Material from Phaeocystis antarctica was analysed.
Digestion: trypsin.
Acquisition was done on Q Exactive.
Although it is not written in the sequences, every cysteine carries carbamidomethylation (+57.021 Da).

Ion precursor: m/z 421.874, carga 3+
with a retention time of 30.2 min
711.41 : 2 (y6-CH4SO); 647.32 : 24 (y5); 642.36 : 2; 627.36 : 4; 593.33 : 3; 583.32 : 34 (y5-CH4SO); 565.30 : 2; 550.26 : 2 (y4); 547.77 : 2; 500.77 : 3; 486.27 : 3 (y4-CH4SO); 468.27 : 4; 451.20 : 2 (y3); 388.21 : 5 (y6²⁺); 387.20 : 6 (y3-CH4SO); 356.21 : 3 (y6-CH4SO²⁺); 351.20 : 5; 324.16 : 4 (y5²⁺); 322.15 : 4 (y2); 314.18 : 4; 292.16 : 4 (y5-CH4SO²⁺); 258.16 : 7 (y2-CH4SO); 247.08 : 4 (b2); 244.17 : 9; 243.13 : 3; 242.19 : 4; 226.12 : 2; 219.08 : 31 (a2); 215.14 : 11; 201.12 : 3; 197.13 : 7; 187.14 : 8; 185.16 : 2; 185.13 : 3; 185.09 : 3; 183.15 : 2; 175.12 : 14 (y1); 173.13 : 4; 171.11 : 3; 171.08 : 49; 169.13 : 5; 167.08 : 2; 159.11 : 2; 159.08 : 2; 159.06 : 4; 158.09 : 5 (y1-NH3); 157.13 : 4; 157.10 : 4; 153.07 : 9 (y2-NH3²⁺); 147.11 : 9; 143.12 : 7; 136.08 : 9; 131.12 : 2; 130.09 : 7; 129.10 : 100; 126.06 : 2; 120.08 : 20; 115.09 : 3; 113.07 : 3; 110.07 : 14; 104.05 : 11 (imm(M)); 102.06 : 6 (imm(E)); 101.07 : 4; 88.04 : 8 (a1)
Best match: DMQ(+0.98)LKPVEM(+15.99)R (0.95)
Modified residues: deamidation on Q3 and oxidation on M9 | Calculated monoisotopic mass: 1262.5999 Da | Bonds covered: 7 of 9